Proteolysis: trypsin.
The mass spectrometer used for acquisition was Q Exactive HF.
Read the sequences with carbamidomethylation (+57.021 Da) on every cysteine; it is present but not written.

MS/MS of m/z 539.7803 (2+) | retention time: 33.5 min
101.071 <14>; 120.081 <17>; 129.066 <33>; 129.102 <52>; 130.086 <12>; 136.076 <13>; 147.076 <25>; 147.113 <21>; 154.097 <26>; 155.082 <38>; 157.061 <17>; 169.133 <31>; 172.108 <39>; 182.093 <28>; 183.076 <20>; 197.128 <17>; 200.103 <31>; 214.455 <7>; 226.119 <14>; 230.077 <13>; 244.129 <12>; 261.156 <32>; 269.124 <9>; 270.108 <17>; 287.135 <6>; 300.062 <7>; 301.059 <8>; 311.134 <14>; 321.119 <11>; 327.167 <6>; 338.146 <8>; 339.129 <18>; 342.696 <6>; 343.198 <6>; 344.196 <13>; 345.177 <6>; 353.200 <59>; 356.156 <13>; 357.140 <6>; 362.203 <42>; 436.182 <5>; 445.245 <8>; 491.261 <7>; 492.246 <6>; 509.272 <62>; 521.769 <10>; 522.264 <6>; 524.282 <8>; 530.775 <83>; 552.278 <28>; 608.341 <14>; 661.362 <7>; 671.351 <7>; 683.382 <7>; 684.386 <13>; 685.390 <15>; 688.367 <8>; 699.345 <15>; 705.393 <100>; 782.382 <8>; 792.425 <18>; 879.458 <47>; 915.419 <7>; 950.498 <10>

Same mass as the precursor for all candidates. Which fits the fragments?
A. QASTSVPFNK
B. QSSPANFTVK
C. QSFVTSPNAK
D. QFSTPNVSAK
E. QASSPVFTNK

Result: E, QASSPVFTNK. Matched b and y ions: 7 for A, 3 for B, 2 for C, 2 for D and 12 for E.

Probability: 99%
Peaks accounted for: y6 (705.393) | parent-H2O 2+ (530.775) | y4 (509.272) | y6 2+ (353.200) | y1-H2O (129.102) | y8 (879.458) | y3 (362.203) | a2 (172.108) | y2 (261.156) | internal-PV-CO (169.133) | b2 (200.103) | b6-H2O (552.278) | b2-H2O (182.093) | y1 (147.113) | b2-NH3 (183.076) | y7 (792.425) | b3-NH3 (270.108) | F immonium (120.081) | internal-PV (197.128) | b7-H2O (699.345) | y5 (608.341) | a1 (101.071) | b4-H2O (356.156) | y3-H2O (344.196) | y2-NH3 (244.129) | y1-NH3 (130.086) | y9 (950.498) | b3-H2O (269.124) | y6-NH3 (688.367) | internal-PVFT (445.245) | b9-NH3 (915.419) | y4-H2O (491.261) | y3-NH3 (345.177) | b3 (287.135) | b4-NH3 (357.140) | y4-NH3 (492.246)